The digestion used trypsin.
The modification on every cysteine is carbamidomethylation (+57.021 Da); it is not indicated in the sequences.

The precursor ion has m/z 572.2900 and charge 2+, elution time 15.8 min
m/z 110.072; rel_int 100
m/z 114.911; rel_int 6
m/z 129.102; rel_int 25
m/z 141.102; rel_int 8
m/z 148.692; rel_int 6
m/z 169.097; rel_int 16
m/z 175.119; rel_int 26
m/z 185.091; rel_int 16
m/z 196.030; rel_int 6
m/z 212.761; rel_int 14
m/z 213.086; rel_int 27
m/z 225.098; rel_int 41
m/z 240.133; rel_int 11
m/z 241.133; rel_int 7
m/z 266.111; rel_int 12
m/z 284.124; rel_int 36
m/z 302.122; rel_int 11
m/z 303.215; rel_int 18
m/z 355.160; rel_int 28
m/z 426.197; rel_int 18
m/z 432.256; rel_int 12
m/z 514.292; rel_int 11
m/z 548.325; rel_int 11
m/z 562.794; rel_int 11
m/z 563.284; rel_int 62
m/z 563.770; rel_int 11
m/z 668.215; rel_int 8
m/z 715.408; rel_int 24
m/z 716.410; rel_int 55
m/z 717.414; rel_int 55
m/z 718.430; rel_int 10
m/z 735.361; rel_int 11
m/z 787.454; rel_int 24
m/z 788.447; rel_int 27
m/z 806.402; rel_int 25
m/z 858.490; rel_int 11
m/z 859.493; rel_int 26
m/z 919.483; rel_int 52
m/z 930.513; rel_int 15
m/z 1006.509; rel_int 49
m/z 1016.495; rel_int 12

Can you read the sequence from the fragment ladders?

The 2+ precursor at m/z 572.2900 corresponds to a neutral mass of 1142.565 Da.

y ions in order from the C-terminus, measured from water plus a proton (19.018):
y1 175.119: +156.101 = R
y2 303.215: +128.096 = K
y3 432.256: +129.041 = E
y(n) 735.361: +303.105 = a gap that this step does not resolve
y(n) 806.402: +71.041 = A
y(n) 919.483: +113.081 = L/I
y(n) 1006.509: +87.026 = S
Final y -> MH+: 137.06 = H

What the steps support is HSLA(303.105 Da)EKR; they leave the rest open. Each L may be isoleucine.

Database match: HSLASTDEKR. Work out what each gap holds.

STD weighs 303.107, for the gap of 303.105.
Its calculated mass is 1142.568 Da, and the precursor gives 1142.565.

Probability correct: 0.99
Peak labels:
| m/z | ion |
|---|---|
| 110.072 | imm(H) |
| 563.284 | prec-H2O++ |
| 919.483 | y8 |
| 1006.509 | y9 |
| 225.098 | b2 |
| 175.119 | y1 |
| 806.402 | y7 |
| 303.215 | y2 |
| 432.256 | y3 |
| 735.361 | y6 |